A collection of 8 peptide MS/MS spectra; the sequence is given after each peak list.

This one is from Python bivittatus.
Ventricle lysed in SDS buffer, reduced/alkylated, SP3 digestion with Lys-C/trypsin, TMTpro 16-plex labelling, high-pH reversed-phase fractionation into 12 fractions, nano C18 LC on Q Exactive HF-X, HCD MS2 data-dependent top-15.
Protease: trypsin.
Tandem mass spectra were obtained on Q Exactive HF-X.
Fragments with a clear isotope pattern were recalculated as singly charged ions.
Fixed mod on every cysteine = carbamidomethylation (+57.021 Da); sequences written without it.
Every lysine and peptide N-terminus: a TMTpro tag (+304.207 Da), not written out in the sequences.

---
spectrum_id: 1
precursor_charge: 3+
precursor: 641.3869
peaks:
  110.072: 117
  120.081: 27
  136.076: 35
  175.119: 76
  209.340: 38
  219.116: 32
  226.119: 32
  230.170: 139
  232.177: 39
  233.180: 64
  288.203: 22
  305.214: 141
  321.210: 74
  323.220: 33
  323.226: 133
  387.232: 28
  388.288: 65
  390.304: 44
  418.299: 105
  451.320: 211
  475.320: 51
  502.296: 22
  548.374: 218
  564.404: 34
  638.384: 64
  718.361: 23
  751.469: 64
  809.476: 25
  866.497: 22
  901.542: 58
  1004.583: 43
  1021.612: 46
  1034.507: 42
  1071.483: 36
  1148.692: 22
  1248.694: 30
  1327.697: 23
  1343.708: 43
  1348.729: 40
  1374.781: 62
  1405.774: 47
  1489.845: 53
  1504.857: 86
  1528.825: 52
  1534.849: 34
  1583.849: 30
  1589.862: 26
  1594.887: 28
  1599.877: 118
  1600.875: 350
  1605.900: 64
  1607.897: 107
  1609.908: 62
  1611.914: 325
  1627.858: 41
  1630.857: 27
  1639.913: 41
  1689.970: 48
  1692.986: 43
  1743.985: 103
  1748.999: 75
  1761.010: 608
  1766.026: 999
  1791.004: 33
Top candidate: LGYLNRPQQPK
Reliability: very high
Protein: vitamin-K-epoxide reductase (warfarin-sensitive) (LOC103052312, A0A9F2R6V0)
Observed mass: 1921.139 Da
Peaks accounted for: {"548.374": "y2", "451.320": "y1", "305.214": "cleaved tag", "418.299": "b1", "1504.857": "y10", "638.384": "b3", "751.469": "b4", "1374.781": "b9", "901.542": "y5", "475.320": "b2", "1021.612": "b6", "390.304": "a1", "1004.583": "b6-NH3", "136.076": "Y immonium"}

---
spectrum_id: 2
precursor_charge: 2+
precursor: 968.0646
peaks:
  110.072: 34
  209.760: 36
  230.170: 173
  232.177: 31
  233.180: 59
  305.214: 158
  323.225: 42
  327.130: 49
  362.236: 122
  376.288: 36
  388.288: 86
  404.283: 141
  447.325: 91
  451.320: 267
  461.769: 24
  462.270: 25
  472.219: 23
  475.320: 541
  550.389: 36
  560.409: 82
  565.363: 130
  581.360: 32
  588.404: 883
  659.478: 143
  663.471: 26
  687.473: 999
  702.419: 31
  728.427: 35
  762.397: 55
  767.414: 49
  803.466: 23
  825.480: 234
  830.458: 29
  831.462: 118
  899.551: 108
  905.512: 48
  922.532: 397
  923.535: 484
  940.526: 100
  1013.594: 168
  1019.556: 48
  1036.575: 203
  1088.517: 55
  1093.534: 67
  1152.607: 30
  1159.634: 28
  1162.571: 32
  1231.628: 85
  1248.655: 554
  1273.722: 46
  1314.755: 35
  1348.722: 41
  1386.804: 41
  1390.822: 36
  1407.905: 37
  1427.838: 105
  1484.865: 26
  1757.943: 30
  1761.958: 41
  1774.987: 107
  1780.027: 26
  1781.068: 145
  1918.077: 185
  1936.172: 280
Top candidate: GLLVPDNPPYNK
Reliability: very high
Protein: E2 ubiquitin-conjugating enzyme (UBE2L6, A0A9F2KVP5)
Observed mass: 1934.115 Da
Peaks accounted for: {"687.473": "b4", "588.404": "b3", "1248.655": "y8", "475.320": "b2", "922.532": "y5", "451.320": "y1", "825.480": "y4", "1036.575": "y6", "1013.594": "b7", "305.214": "cleaved tag", "659.478": "a4", "565.363": "y2", "362.236": "b1", "899.551": "b6", "447.325": "a2", "1231.628": "y8-NH3", "560.409": "a3", "327.130": "internal-PDN", "905.512": "y5-NH3", "1019.556": "y6-NH3", "728.427": "y3", "472.219": "internal-NPPY"}

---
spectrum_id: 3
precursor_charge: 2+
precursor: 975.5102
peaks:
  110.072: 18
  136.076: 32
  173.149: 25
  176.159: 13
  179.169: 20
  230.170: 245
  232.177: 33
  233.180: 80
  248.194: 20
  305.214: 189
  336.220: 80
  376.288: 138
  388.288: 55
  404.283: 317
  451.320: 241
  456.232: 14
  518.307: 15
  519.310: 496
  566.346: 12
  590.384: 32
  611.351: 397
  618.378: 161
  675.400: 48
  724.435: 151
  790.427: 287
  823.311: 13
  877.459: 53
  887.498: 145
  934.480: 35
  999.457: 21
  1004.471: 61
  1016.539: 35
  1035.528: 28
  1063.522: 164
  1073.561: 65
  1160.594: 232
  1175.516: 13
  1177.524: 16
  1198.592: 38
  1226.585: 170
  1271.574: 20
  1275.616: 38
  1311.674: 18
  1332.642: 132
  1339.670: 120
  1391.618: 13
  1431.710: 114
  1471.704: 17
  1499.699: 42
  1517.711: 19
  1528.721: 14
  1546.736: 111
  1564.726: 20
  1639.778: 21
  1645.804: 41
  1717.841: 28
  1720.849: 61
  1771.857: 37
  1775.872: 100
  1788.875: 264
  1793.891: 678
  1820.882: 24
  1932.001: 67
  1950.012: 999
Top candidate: VDVGDSGEYICK
Reliability: very high
Protein: Titin (TTN, A0A9F5I8Y1)
Observed mass: 1949.006 Da
Peaks accounted for: {"1950.012": "precursor", "519.310": "b2", "611.351": "y2", "404.283": "b1", "790.427": "b5", "451.320": "y1", "1160.594": "y7", "305.214": "cleaved tag", "1226.585": "b9", "1063.522": "b8", "618.378": "b3", "724.435": "y3", "887.498": "y4", "376.288": "a1", "1332.642": "y9", "1339.670": "b10", "1431.710": "y10", "1546.736": "y11", "1073.561": "y6", "877.459": "b6", "675.400": "b4", "1499.699": "b11", "1198.592": "a9", "1275.616": "y8", "934.480": "b7", "1016.539": "y5", "136.076": "Y immonium", "590.384": "a3", "1035.528": "a8", "1311.674": "a10", "1471.704": "a11", "1528.721": "y11-H2O"}

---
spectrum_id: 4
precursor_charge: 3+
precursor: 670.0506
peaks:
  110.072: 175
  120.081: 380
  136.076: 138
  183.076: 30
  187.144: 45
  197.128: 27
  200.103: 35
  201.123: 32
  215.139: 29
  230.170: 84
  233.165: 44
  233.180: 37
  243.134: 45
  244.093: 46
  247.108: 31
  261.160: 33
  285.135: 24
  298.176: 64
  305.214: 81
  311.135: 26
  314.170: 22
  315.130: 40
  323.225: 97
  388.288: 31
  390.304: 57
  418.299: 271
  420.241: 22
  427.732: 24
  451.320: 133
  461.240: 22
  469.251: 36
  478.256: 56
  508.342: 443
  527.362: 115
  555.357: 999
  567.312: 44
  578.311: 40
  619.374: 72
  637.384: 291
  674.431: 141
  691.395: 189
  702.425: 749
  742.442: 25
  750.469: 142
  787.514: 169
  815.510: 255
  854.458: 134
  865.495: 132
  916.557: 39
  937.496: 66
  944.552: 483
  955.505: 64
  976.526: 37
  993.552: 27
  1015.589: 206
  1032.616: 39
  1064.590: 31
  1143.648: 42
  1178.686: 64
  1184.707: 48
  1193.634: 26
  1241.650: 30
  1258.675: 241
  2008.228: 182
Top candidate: IHFIEAQDLEGK
Reliability: very high
Protein: Extended synaptotagmin-2 (ESYT2, A0A9F2WCW8)
Observed mass: 2007.130 Da
Peaks accounted for: {"555.357": "b2", "702.425": "b3", "944.552": "b5", "508.342": "y2", "120.081": "F immonium", "637.384": "y3", "418.299": "b1", "815.510": "b4", "1258.675": "b8", "1015.589": "b6", "110.072": "H immonium", "787.514": "a4", "750.469": "y4", "674.431": "a3", "451.320": "y1", "865.495": "y5", "527.362": "a2", "305.214": "cleaved tag", "619.374": "y3-H2O", "390.304": "a1", "244.093": "internal-QD", "243.134": "internal-IE", "233.165": "internal-FI-CO", "1143.648": "b7", "315.130": "internal-AQD", "916.557": "a5", "976.526": "y6-NH3", "200.103": "internal-AQ", "261.160": "internal-FI", "1064.590": "y7", "1241.650": "b8-NH3", "215.139": "internal-IE-CO", "993.552": "y6", "1193.634": "y8", "285.135": "internal-HF", "461.240": "internal-FIEA", "314.170": "internal-IEA"}

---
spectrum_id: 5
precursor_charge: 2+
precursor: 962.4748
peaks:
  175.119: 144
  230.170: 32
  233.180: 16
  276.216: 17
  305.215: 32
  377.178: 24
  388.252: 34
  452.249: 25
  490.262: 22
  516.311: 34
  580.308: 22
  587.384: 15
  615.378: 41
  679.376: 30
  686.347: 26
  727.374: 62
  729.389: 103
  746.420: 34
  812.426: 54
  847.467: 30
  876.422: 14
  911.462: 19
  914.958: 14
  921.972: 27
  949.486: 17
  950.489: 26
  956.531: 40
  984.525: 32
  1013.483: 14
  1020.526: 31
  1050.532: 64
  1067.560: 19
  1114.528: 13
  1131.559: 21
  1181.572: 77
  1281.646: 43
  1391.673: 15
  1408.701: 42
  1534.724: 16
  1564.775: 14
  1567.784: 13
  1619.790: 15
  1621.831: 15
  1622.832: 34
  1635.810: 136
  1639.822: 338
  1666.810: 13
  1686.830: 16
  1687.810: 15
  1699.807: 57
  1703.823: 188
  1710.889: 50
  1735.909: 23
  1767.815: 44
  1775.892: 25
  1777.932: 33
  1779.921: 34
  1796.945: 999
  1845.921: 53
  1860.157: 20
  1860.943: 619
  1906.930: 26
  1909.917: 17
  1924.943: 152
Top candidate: M(+15.99)QVMTHM(+15.99)PAAISDR
Reliability: high
Protein: D-beta-hydroxybutyrate dehydrogenase, mitochondrial (BDH1, A0A9F5JFF0)
Observed mass: 1922.935 Da
Peaks accounted for: {"175.119": "y1", "729.389": "y7", "1181.572": "y11-CH4SO", "1050.532": "y10-CH4SO", "812.426": "y8-CH4SO", "1408.701": "y13-CH4SO", "615.378": "b3-CH4SO", "516.311": "b2-CH4SO", "746.420": "b4-CH4SO", "305.215": "cleaved tag", "984.525": "b6-CH4SO", "847.467": "b5-CH4SO", "679.376": "b3", "452.249": "b1", "377.178": "y3", "490.262": "y4", "580.308": "b2", "1131.559": "b7-CH4SO", "911.462": "b5", "949.486": "y9-CH4SO", "876.422": "y8", "1013.483": "y9", "1114.528": "y10"}

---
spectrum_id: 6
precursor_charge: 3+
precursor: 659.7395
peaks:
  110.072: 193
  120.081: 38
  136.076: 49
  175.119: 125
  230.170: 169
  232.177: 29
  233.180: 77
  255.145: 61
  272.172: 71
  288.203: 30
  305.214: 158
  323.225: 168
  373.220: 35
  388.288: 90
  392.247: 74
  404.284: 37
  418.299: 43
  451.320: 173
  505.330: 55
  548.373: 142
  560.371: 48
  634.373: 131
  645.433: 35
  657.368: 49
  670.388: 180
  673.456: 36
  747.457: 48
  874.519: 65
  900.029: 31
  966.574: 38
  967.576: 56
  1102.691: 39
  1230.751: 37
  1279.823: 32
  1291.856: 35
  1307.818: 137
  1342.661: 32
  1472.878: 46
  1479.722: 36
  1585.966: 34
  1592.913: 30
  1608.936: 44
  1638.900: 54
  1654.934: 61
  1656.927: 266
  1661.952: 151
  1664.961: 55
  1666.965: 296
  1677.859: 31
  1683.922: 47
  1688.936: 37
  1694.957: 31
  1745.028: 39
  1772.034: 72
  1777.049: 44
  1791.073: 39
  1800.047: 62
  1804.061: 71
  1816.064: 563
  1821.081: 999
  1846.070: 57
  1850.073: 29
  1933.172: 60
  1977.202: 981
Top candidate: SLEIQKPTVTPR
Reliability: very high
Protein: Protein PRRC2A (PRRC2A, A0A9F5IVD2)
Observed mass: 1976.197 Da
Peaks accounted for: {"1977.202": "precursor", "670.388": "y6", "305.214": "cleaved tag", "1307.818": "b6", "634.373": "b3", "175.119": "y1", "392.247": "b1", "272.172": "y2", "255.145": "y2-NH3", "505.330": "b2", "747.457": "b4", "1472.878": "y10", "1102.691": "y7", "1230.751": "y8", "373.220": "y3", "1585.966": "y11", "1279.823": "a6"}

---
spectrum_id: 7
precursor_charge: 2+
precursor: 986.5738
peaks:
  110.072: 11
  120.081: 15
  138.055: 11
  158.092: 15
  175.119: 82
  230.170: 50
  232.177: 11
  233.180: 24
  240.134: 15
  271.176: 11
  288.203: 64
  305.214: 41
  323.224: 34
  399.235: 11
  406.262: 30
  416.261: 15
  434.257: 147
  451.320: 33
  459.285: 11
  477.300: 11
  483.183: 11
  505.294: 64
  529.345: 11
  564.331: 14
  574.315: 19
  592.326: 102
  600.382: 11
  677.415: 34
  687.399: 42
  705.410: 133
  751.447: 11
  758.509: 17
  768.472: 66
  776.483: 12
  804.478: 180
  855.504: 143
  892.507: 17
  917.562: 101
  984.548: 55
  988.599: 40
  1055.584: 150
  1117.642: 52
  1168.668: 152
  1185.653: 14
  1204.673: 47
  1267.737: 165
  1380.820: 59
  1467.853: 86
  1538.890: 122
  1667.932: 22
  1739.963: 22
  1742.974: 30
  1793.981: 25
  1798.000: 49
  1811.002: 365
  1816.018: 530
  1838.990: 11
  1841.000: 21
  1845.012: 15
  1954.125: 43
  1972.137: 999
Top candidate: EASIVIAESPAALQLR
Reliability: very high
Protein: Erythrocyte band 7 integral membrane protein (LOC103062839, A0A9F2QTN9)
Observed mass: 1971.133 Da
Peaks accounted for: {"1972.137": "precursor", "804.478": "b5", "1267.737": "y12", "1168.668": "y11", "1055.584": "y10", "434.257": "b1", "855.504": "y8", "705.410": "b4", "1538.890": "y15", "592.326": "b3", "917.562": "b6", "1467.853": "y14", "175.119": "y1", "768.472": "y7", "288.203": "y2", "505.294": "b2", "1380.820": "y13", "984.548": "y9", "1117.642": "b8", "1204.673": "b9", "687.399": "b4-H2O", "305.214": "cleaved tag", "988.599": "b7", "677.415": "a4", "406.262": "a1", "1667.932": "b14-NH3", "574.315": "b3-H2O", "158.092": "y1-NH3", "240.134": "internal-PAA", "416.261": "y3", "564.331": "a3", "776.483": "a5", "600.382": "y5", "751.447": "y7-NH3", "271.176": "y2-NH3", "477.300": "a2", "529.345": "y4", "399.235": "y3-NH3"}

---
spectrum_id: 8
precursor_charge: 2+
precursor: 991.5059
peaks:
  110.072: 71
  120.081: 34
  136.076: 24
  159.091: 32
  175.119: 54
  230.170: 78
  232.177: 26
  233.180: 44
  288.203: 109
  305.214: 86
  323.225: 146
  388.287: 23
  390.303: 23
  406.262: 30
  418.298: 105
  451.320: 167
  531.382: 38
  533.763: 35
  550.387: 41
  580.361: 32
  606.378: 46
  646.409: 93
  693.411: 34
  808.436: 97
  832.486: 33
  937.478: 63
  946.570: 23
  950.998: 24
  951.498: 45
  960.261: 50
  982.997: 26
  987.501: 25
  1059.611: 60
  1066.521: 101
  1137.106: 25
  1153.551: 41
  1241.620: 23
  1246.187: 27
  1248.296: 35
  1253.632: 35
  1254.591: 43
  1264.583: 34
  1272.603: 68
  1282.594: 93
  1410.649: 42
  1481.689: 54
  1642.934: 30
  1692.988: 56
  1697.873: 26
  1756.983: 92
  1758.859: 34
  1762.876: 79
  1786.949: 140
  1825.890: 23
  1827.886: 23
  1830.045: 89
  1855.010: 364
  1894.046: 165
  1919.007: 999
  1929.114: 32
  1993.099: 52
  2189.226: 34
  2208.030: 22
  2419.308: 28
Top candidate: LIDWLNPEM(+15.99)M(+15.99)DLR
Reliability: high
Protein: Leukocyte elastase inhibitor (LOC103051813, A0A9F5IG69)
Observed mass: 1980.997 Da
Peaks accounted for: {"288.203": "y2", "418.298": "b1", "646.409": "b3", "305.214": "cleaved tag", "1272.603": "y10-CH4SO", "1059.611": "b6", "175.119": "y1", "531.382": "b2", "832.486": "b4", "159.091": "W immonium", "982.997": "precursor-NH3^2+", "390.303": "a1"}